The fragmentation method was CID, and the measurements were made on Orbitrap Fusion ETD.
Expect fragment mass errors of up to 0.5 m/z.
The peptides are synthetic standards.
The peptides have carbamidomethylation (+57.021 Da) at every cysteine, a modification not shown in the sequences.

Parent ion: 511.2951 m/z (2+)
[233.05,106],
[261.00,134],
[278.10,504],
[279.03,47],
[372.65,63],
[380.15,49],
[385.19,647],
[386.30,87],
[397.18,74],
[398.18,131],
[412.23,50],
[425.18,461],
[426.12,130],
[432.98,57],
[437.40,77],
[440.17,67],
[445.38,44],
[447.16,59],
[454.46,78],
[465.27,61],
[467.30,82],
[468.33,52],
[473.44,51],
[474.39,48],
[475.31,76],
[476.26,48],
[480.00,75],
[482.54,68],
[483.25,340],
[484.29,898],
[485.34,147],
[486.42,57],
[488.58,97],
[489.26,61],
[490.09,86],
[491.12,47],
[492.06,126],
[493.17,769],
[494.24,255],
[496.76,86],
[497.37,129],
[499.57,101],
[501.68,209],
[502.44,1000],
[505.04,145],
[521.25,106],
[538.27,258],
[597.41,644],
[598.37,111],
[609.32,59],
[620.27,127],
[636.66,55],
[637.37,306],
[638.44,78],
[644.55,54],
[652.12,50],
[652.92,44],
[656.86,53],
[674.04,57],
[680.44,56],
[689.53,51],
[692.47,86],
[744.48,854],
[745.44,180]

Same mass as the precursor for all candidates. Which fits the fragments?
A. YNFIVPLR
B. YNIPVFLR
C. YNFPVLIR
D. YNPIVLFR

Choice A, YNFIVPLR. Number of matched b and y ions: 9 for A, 4 for B, 5 for C and 4 for D.

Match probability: 99%
Peak identities: 261.00 = b2-NH3, 278.10 = b2, 385.19 = y3, 386.30 = y3 M+1, 397.18 = a3, 425.18 = b3, 426.12 = b3 M+1, 467.30 = y4-NH3, 484.29 = y4, 485.34 = y4 M+1, 502.44 = precursor-H2O++, 521.25 = b4-NH3, 538.27 = b4, 597.41 = y5, 598.37 = y5 M+1, 609.32 = a5, 620.27 = b5-NH3, 637.37 = b5, 638.44 = b5 M+1, 744.48 = y6, 745.44 = y6 M+1